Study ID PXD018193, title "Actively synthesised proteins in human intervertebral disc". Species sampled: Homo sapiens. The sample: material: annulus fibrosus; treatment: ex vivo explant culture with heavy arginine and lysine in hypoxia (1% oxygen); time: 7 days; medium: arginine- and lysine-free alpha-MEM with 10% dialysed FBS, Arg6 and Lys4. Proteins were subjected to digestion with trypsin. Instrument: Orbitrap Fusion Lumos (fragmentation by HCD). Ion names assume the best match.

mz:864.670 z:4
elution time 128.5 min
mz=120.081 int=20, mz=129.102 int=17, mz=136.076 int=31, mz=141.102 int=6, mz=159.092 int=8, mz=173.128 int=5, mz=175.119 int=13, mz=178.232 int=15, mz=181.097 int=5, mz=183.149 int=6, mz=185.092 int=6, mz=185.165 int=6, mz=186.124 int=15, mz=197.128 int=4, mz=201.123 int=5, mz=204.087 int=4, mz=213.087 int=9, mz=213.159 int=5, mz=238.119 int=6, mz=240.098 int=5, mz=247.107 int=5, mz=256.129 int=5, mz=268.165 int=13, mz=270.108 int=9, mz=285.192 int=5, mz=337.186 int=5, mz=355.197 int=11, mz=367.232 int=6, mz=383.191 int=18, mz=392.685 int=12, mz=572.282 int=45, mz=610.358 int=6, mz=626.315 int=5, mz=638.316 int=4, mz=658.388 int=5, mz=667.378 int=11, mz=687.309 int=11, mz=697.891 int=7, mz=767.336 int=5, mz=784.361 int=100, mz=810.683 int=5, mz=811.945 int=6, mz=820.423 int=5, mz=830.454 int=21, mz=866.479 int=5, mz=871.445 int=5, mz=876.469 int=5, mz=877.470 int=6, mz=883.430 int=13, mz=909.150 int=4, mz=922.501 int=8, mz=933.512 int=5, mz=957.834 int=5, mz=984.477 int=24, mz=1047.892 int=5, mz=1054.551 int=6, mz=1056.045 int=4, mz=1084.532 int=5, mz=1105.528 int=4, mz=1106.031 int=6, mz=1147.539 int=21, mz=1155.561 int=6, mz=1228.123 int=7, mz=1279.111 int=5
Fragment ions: 175.119 y1 +R, 572.282 y4 +SYF, 687.309 y5 +D, 784.361 y6 +P, 392.685 y6++, 883.430 y7 +V, 984.477 y8 +T, 1147.539 y9 +Y, 186.124 b1 +(+57.02)-K, 285.192 b2 +V, 667.378 b6, 922.501 b9 +PSA, 1105.528 b19++, 767.336 y6-NH3, 268.165 b2-NH3, 173.128 int TV-CO, 185.092 int PS, 197.128 int VP, 201.123 int TV, 213.087 int PD, 238.119 int PSA-H2O, 256.129 int PSA, 270.108 int PDG, 355.197 int GLPS, 383.191 int PDGL, 626.315 int PSALEQ, 120.081 F immonium, 136.076 Y immonium, 1106.031 b19++ iso1
Best candidate: (+57.02)-KVPDGLPSALEQLYM(+15.99)EHNNVYTVPDSYFR (35%)
Precursor neutral mass: 3454.651 Da